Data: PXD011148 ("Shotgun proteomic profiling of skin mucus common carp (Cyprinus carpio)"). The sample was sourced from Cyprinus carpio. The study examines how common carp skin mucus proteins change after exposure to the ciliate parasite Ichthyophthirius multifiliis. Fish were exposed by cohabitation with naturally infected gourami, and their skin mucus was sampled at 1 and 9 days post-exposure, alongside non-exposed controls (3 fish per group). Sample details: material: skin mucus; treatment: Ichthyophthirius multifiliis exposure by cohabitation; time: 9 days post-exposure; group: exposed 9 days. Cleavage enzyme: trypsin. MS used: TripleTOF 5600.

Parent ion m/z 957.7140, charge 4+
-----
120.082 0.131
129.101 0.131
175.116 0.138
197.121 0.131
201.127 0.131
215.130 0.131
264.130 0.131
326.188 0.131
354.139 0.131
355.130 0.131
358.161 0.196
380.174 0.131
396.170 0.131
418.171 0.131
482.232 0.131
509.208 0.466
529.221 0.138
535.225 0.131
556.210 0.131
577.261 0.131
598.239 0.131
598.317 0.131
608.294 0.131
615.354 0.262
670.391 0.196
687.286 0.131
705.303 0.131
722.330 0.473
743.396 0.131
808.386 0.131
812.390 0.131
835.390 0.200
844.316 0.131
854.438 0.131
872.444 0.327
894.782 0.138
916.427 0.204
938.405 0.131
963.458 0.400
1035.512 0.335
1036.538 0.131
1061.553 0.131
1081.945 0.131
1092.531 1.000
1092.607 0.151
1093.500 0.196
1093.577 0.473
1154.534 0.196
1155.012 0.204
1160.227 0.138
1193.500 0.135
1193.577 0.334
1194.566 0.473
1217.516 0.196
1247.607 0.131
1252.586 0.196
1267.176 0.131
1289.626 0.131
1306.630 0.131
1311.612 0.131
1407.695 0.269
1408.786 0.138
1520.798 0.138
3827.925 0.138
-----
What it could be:
  NQHEVNIQFPEKNDENQDQITITGYEQNALAAR	90%
Mods: none | Precursor error: +3.2 ppm | Cleavages seen: 15 of 32 | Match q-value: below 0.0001
Annotated peaks:
* 175.116 = y1
* 615.354 = y6
* 743.396 = y7
* 872.444 = y8
* 1035.512 = y9
* 1092.531 = y10
* 1193.577 = y11
* 1407.695 = y13
* 1520.798 = y14
* 380.174 = b3
* 509.208 = b4
* 722.330 = b6
* 835.390 = b7
* 963.458 = b8
* 482.232 = b8 2+
* 608.294 = b15 3+
* 1154.534 = b19 2+
* 598.317 = y6-NH3
* 854.438 = y8-H2O
* 1289.626 = y12-NH3
* 705.303 = b6-NH3
* 1093.500 = b9-NH3
* 1081.945 = b18-NH3 2+
* 1252.586 = b21-H2O 2+
* 120.082 = imm. F